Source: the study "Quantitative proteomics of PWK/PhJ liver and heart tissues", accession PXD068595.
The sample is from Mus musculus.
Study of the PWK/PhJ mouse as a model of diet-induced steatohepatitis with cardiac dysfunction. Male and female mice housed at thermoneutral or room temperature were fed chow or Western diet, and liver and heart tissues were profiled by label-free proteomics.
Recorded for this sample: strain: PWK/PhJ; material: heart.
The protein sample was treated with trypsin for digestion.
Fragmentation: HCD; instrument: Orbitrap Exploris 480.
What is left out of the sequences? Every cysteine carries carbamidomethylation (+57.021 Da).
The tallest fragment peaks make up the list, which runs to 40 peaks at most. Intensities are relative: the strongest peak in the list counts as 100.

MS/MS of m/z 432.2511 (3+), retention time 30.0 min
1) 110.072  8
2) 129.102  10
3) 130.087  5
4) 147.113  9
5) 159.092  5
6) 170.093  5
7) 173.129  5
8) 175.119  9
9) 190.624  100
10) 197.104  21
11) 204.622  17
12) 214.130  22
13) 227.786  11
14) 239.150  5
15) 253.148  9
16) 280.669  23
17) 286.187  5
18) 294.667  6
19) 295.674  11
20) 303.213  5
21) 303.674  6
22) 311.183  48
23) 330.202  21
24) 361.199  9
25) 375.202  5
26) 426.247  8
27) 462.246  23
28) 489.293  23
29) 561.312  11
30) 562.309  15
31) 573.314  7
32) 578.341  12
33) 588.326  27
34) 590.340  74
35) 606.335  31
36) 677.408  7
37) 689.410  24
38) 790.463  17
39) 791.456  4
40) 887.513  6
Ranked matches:
1) GRPPPTVTWRK [99%]
Modified residues: none
Mass error: +0.7 ppm
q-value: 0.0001
From protein: Titin (Ttn, A2ASS6)
Protein positions: 29086-29096
Assignments: y1-H2O = 129.102, y1-NH3 = 130.087, y1 = 147.113, W immonium = 159.092, b2-NH3 = 197.104, b4++ = 204.622, b2 = 214.130, b5++ = 253.148, y2-NH3 = 286.187, b6-H2O++ = 294.667, y4++ = 295.674, y2 = 303.213, b6++ = 303.674, b3 = 311.183, precursor-H2O+++ = 426.247, y3 = 489.293, y4-NH3 = 573.314, a6 = 578.341, b6-H2O = 588.326, y4 = 590.340, b6 = 606.335, y5 = 689.410, y6 = 790.463, y7 = 887.513